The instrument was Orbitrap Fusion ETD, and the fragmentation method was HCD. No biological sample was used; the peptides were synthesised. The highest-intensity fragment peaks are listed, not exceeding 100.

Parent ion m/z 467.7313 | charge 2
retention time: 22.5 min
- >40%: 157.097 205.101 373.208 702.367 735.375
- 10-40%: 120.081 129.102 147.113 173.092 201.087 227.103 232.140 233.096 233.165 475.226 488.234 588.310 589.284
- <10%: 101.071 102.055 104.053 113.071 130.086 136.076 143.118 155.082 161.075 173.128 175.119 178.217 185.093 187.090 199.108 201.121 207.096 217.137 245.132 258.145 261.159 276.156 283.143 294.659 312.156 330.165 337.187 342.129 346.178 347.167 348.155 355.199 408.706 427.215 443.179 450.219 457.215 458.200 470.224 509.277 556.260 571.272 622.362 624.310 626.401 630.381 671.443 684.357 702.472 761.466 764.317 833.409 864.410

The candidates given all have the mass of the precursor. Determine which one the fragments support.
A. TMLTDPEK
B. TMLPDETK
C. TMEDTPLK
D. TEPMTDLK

It's A: TMLTDPEK. b and y ion matches: 9 for A, 6 for B, 4 for C and 2 for D.

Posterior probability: 99%
Fragment annotation: 102.055 -> immonium E; 104.053 -> immonium M; 129.102 -> y1-H2O; 130.086 -> y1-NH3; 147.113 -> y1; 199.108 -> PE-CO internal; 205.101 -> a2; 217.137 -> ML-CO internal; 227.103 -> PE internal; 233.096 -> b2; 245.132 -> ML internal; 258.145 -> y2-H2O; 276.156 -> y2; 312.156 -> LTD-H2O internal; 330.165 -> LTD internal; 342.129 -> DPE internal; 346.178 -> b3; 355.199 -> y3-H2O; 373.208 -> y3; 443.179 -> TDPE internal; 470.224 -> y4-H2O; 488.234 -> y4; 571.272 -> y5-H2O; 589.284 -> y5; 684.357 -> y6-H2O; 702.367 -> y6; 833.409 -> y7